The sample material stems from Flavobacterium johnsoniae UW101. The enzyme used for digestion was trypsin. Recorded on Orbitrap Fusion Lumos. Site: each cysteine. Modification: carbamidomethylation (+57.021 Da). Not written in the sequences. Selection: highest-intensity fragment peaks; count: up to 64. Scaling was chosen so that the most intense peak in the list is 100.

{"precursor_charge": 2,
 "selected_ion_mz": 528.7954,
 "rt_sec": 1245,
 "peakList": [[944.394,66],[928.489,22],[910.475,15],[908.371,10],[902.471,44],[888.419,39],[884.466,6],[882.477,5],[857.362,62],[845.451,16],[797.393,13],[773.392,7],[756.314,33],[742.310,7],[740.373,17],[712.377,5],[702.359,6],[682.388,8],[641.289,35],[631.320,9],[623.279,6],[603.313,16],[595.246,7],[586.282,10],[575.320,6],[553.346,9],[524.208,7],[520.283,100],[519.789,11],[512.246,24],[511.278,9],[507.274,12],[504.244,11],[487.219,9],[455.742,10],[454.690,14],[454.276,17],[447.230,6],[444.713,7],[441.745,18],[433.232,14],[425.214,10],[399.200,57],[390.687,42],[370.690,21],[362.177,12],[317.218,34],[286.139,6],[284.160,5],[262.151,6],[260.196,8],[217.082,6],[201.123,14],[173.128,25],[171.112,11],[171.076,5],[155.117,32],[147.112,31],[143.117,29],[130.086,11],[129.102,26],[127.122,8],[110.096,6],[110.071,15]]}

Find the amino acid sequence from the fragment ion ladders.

Since the precursor at m/z 528.7954 has charge 2+, its neutral mass is 1055.576 Da.

y ions read from the C-terminal end; the starting point is water plus a proton (19.018):
y1 147.112: +128.094 = K
y2 260.196: +113.084 = L/I
y3 317.218: +57.022 = G
y4 454.276: +137.058 = H
y5 553.346: +99.070 = V
y6 682.388: +129.042 = E
y7 845.451: +163.063 = Y
y8 902.471: +57.020 = G
From the last y ion up to MH+: 154.11 = K with the terminal +26.02

Beginning at a proton (1.007), read the b ions from the N-terminus:
b1 155.117: +154.110 = K with the terminal +26.02
b ion 504.244: +349.127 = a gap that fits W + Y (order open)
b ion 603.313: +99.069 = V
b ion 740.373: +137.060 = H
b ion 797.393: +57.020 = G
b ion 910.475: +113.082 = L/I
How far from the last b ion to MH+ minus water? 128.10 = K

Sequence matched: [Delta:H(2)C(2)]-KGYEVHGIK (theoretical mass 1055.576 Da). The ladders do not distinguish L from I.

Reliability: fairly confident
Ion assignments: 147.112 = y1, 260.196 = y2, 317.218 = y3, 454.276 = y4, 553.346 = y5, 682.388 = y6, 845.451 = y7, 902.471 = y8, 155.117 = b1, 504.244 = b4, 603.313 = b5, 740.373 = b6, 370.690 = b6 2+, 797.393 = b7, 399.200 = b7 2+, 910.475 = b8, 455.742 = b8 2+, 129.102 = y1-H2O, 130.086 = y1-NH3, 884.466 = y8-H2O, 487.219 = b4-NH3, 586.282 = b5-NH3, 362.177 = b6-NH3 2+, 390.687 = b7-NH3 2+, 447.230 = b8-NH3 2+, 127.122 = a1, 575.320 = a5, 712.377 = a6, 882.477 = a8, 519.789 = prec-H2O 2+, 520.283 = prec-NH3 2+, 143.117 = GI-CO internal, 171.112 = GI internal, 110.071 = imm. H